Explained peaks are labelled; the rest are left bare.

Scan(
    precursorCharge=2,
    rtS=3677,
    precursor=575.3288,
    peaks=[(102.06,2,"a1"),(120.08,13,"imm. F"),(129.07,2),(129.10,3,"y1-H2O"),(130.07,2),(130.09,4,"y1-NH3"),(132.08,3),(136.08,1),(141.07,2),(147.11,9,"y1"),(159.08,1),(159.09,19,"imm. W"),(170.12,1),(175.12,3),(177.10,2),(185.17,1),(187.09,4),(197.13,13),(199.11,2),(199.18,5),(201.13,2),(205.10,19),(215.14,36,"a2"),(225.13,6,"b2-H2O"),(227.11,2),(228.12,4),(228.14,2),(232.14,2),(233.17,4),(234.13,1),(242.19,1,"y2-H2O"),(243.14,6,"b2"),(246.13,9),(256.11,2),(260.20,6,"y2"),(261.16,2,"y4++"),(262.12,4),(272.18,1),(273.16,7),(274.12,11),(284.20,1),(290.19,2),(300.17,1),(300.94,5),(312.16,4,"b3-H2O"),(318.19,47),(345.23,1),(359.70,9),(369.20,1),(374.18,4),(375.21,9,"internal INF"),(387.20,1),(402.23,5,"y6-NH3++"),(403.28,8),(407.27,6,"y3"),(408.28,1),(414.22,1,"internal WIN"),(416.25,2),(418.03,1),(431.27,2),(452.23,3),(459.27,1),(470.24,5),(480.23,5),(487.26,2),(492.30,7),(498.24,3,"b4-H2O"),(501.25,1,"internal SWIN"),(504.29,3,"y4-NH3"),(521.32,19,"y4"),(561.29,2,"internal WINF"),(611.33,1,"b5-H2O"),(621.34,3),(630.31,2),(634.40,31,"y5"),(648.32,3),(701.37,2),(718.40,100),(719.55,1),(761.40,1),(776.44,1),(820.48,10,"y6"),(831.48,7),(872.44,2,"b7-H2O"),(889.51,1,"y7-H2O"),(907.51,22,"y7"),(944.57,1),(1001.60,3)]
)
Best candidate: ELSWINFIK (99%)
Monoisotopic mass: 1148.6230 Da | Precursor mass error: +17.4 ppm | Share of listed intensity explained: 40% | Backbone bonds with an ion: 7 of 8 | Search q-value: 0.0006 | Order taken from the database: E1-L2
Likely also present: FGLIPEFIGR/2 at m/z 574.83, with y1 (175.12); b2 (205.10); y2 (232.14); b3 (318.19); y3 (345.23); b4 (431.27); y4 (492.30); y5 (621.34); y6 (718.40); y7 (831.48); y8 (944.57); y9 (1001.60)

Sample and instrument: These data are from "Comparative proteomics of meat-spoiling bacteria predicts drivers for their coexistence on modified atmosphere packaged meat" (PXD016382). Experimental condition: material: bacterial cells; medium: meat simulation medium; time: exponential growth phase. The peptides come from proteins digested with trypsin. How were the spectra acquired? On Q Exactive HF-X, using HCD.